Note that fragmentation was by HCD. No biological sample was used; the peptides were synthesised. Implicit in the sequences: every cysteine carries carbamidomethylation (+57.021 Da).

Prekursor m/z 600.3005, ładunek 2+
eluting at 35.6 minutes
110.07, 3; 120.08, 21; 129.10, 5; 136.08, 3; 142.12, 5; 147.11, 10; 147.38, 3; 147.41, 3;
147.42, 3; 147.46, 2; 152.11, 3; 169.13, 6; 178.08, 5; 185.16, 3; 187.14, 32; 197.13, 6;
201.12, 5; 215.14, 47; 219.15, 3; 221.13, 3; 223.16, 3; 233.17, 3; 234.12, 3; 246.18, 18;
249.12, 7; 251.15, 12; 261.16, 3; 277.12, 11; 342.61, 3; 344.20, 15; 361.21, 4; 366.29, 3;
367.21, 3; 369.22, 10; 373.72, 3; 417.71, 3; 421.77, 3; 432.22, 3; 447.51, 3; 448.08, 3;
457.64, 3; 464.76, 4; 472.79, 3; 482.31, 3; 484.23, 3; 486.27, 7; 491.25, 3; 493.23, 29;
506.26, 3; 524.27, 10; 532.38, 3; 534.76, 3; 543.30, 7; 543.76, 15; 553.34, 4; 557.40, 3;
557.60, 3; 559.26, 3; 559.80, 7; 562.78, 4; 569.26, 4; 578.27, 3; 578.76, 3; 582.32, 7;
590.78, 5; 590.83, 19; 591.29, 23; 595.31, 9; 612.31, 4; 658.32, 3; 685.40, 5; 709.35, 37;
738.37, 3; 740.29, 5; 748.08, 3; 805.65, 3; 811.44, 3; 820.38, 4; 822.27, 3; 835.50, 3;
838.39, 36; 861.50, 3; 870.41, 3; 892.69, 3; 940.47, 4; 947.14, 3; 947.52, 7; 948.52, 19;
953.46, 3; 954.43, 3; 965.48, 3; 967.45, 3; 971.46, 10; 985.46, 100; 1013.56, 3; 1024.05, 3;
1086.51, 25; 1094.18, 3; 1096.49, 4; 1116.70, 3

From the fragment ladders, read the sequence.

The neutral mass is 1198.586 Da for the 2+ precursor at m/z 600.3005.

Stepping through the y ions from the C-terminus, beginning from water plus a proton (19.018):
y1 147.11: +128.09 = K
y2 246.18: +99.07 = V
y3 361.21: +115.03 = D
y4 524.27: +163.06 = Y
y5 595.31: +71.04 = A
y6 709.35: +114.04 = N
y7 838.39: +129.04 = E
y8 985.46: +147.07 = F
y9 1086.51: +101.05 = T
Step from the last y ion to MH+: 113.08 = L/I

b ions: N-terminus first, starting mass one proton (1.007):
b2 215.14: +214.13 = a gap that fits L/I + T (order open)
b4 491.25: +276.11 = a gap that fits E + F (order open)

LTFENAYDVK, calculated mass 1198.587 Da, is the peptide that was matched. Telling L from I takes more than these masses.

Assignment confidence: almost certain, 99%
Ions assigned: y1 (147.11); y2 (246.18); y3 (361.21); y4 (524.27); y5 (595.31); y6 (709.35); y7 (838.39); y8 (985.46); y8++ (493.23); y9 (1086.51); y9++ (543.76); b2 (215.14); b4 (491.25); y1-H2O (129.10); y4-H2O (506.26); y7-H2O (820.38); y8-H2O (967.45); y8-H2O++ (484.23); y9-H2O++ (534.76); b2-H2O (197.13); b3-H2O (344.20); b6-H2O (658.32); a2 (187.14); prec-H2O++ (591.29); int(TF-CO) (221.13); int(TF) (249.12); int(FE) (277.12); Imm-F (120.08); Imm-Y (136.08)